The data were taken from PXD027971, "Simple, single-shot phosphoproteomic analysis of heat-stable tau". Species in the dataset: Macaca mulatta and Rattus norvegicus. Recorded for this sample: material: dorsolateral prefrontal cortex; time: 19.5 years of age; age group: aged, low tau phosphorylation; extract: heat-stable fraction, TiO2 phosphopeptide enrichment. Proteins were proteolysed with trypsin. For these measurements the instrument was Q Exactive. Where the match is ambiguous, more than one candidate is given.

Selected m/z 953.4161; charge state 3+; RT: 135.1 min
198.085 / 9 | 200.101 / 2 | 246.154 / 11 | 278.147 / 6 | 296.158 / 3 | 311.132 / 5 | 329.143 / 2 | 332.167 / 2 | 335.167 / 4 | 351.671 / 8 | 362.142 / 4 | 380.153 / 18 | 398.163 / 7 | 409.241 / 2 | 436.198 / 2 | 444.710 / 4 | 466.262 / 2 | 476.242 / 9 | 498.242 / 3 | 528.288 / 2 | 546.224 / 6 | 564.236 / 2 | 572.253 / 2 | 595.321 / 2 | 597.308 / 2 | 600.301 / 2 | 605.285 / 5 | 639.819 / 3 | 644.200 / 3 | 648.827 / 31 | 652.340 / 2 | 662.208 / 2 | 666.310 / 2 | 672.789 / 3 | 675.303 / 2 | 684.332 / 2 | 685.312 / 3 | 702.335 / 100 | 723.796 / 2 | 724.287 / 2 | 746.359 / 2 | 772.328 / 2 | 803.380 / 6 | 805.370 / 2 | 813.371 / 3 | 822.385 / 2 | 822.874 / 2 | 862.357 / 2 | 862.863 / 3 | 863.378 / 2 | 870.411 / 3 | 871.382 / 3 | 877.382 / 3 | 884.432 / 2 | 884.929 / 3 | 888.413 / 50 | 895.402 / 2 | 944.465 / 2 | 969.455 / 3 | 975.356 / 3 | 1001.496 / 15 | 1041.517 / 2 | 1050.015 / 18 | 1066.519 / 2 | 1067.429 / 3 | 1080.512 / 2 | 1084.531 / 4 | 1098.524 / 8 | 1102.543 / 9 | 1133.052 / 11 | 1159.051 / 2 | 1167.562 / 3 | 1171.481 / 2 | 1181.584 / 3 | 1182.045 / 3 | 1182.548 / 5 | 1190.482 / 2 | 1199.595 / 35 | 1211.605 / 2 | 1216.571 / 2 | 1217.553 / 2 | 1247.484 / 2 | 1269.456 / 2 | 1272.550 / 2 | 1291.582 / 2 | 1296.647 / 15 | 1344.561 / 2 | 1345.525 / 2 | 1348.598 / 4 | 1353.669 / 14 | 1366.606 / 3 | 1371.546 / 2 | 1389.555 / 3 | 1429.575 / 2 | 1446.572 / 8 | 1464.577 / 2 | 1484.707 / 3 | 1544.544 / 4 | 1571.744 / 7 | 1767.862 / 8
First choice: EAQS(+79.97)PS(+79.97)PPHPVSMGPPTLWPETEAR
Assignment confidence: very high
Alternatives: none found
Error: +2.8 ppm
Explained intensity: 72%
Backbone bonds with an ion: 16 of 24
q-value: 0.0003
Order not fixed by the main ion series: E1-Q3, P5-S6, P7-H9, P10-V11, T22-E23, A24-R25
Annotated peaks: int. AQ at 200.10, y2+ at 246.15, int. PPT-H2O at 278.15, int. PPT at 296.16, b3-H2O+ at 311.13, b3+ at 329.14, int. PPH at 332.17, y6++ at 351.67, b4-H3PO4+ at 398.16, int. PPTL at 409.24, y7-NH3++ at 436.20, y7++ at 444.71, y4+ at 476.24, int. PPHPV at 528.29, int. PPTLW at 595.32, y10++ at 600.30, y5+ at 605.29, y11-H2O++ at 639.82, y11++ at 648.83, b6-H3PO4+ at 662.21, y6-H2O+ at 684.33, y6-NH3+ at 685.31, y6+ at 702.34, y7-H2O+ at 870.41, y7-NH3+ at 871.38, y16++ at 884.43, y16++ M+1 at 884.93, y7+ at 888.41, y8+ at 1001.50, y19++ at 1050.02, y9-H2O+ at 1084.53, y9+ at 1102.54, y21-H3PO4++ at 1133.05, y10-H2O+ at 1181.58, y21++ at 1182.05, y21++ M+1 at 1182.55, y10+ at 1199.60, b11-H2O+ at 1269.46, y11+ at 1296.65, y12+ at 1353.67, b14-H3PO4+ at 1464.58, y13+ at 1484.71, b14-H2O+ at 1544.54, y14+ at 1571.74, y16+ at 1767.86